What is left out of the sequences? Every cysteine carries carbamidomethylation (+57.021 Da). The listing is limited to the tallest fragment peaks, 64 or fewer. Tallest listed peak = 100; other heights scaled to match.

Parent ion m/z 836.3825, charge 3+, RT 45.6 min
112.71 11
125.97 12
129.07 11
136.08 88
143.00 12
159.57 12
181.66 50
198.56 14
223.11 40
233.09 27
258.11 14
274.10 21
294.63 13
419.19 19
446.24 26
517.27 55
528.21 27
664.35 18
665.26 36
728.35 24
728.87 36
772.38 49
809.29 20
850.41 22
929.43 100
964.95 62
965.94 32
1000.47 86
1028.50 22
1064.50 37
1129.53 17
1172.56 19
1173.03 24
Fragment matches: {"129.07": "GA internal", "136.08": "immonium Y", "223.11": "a2", "233.09": "b2-18", "258.11": "EGA internal", "274.10": "SEG internal", "446.24": "y5", "517.27": "y6", "850.41": "y17(2+)", "929.43": "y19(2+)", "964.95": "y20(2+)", "1000.47": "y21(2+)", "1028.50": "y11", "1064.50": "y23(2+)", "1172.56": "y25(2+)"}
Candidates, best first:
  YSEGAAAGTEDAERAPVEADAGGGQK 0.90
Molecular formula: C102H159N31O43
Error: +1.9 ppm
Cleavages seen: 9 of 25
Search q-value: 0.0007
Source protein: ESX-1 secretion-associated protein EspA (espA, P9WJE1)
Organism: Mycobacterium tuberculosis
Observed mass: 2506.126 Da
Order taken from the database: S2-E3, G4-A5, G8-T9, E10-A15, P16-D20, G22-K26

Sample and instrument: In terms of species, the sample is from Mycobacterium tuberculosis H37Rv. Proteins were digested with trypsin. The instrument used was Orbitrap Eclipse.